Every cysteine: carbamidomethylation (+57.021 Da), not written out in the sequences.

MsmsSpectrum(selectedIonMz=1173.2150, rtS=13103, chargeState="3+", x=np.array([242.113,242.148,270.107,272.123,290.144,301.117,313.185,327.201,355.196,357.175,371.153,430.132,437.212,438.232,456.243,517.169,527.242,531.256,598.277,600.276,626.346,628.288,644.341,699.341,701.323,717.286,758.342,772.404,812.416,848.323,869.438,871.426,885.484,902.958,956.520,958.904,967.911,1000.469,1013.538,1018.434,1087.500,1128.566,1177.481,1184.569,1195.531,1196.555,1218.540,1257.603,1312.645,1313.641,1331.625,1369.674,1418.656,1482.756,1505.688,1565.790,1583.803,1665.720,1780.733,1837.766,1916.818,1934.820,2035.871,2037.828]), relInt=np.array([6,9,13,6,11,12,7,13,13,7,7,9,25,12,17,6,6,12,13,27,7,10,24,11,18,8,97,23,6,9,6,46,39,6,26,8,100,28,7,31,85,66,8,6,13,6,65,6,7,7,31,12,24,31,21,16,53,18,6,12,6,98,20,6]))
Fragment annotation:
y2: 290.144
y3: 437.212
y4: 600.276
y5: 701.323
y6: 758.342
y7: 871.426
y8: 1000.469
y9: 1087.500
y10: 1218.540
y11: 1331.625
y12: 1418.656
y13: 1505.688
y14: 1665.720
y15: 1780.733
y16: 1837.766
y17: 1934.820
y17^2: 967.911
y18: 2035.871
y18^2: 1018.434
y22^2: 1195.531
b5: 531.256
b6: 644.341
b7: 772.404
b8: 885.484
b9: 956.520
b10: 1013.538
b11: 1128.566
b13: 1312.645
b14: 1369.674
b15: 1482.756
b16: 1583.803
b18^2: 869.438
y17-18: 1916.818
y17-18^2: 958.904
b16-18: 1565.790
internal PSG: 242.113
internal LQ: 242.148
internal GDP: 270.107
internal EAA: 272.123
internal ALQ: 313.185
internal PSGI: 355.196
internal IAGD: 357.175
internal TPGD: 371.153
internal PSGIT: 456.243
internal PGDCS: 517.169
b13 iso1: 1313.641
Plausible peptides:
* MKEAALQIAGDPSGITPGDCSSLMSEIGTYFDR - secure
Modified residues: only the fixed ones | Theoretical neutral mass: 3516.6211 Da | Intensity explained: 89% | Observed mass: 3516.623 Da | Residues the ladder does not order: M1-A5, P12-S13, D32-R33

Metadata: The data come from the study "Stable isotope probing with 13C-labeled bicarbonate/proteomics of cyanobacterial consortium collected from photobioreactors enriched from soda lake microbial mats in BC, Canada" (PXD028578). Sample species: Phormidium sp. OSCR. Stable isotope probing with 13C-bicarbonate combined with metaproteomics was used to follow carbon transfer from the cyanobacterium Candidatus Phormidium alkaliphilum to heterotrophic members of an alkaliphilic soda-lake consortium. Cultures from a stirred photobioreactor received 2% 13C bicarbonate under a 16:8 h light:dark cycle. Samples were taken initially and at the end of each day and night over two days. Sample conditions: material: cell pellet; treatment: 13C-bicarbonate (2% 13C); setting: stirred photobioreactor, 16:8 h light:dark. The sample was digested using trypsin. The instrument in this experiment was Q Exactive; ions were fragmented by HCD.